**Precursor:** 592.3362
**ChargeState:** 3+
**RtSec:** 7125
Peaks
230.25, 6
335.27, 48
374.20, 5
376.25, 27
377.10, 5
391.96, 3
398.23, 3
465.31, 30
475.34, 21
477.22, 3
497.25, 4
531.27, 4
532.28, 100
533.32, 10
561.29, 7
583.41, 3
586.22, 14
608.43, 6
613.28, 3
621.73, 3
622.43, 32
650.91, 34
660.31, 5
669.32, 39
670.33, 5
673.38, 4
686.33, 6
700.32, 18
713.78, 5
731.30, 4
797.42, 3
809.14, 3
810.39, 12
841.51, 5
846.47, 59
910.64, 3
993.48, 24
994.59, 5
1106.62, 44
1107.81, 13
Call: [TMT6plex]-AEMVADFLHGVK[TMT6plex] (confidence 0.99)
PTMs: a TMT 6/10/11-plex tag on the N-terminus and a TMT 6/10/11-plex tag on K12 | Molecular formula: C75[13C]8H133N17[15N]2O21S | Monoisotopic mass: 1773.9853 Da | Precursor error: +0.8 ppm | Cleavages seen: 10 of 11 | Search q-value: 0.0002 | Protein match: Dynein heavy chain 5 (PAPYR_5946, A0ABQ8UM14) | Precursor neutral mass: 1773.987 Da
Peaks accounted for:
532.28: y3
846.47: b6
335.27: y4^2+
1106.62: b8
669.32: y4
650.91: b10^2+
622.43: b9^2+
465.31: y6^2+
376.25: y1
993.48: b7
475.34: y2
700.32: b11^2+
1107.81: b8 13C
561.29: b3
670.33: y4 13C
994.59: b7 13C
660.31: b4
377.10: y1 13C
731.30: b5
497.25: b7^2+
673.38: y10^2+
391.96: y5^2+
613.28: b9-H2O^2+

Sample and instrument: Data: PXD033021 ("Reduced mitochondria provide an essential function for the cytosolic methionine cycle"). The sample is from Paratrimastix pyriformis. Experimental condition: material: cells; tmt channels: differential centrifugation subcellular fractions (LOPIT). The peptides come from proteins digested with trypsin. Tandem mass spectra were obtained on Orbitrap Fusion by means of CID fragmentation. MS2 resolution: low (0.5 m/z tolerance).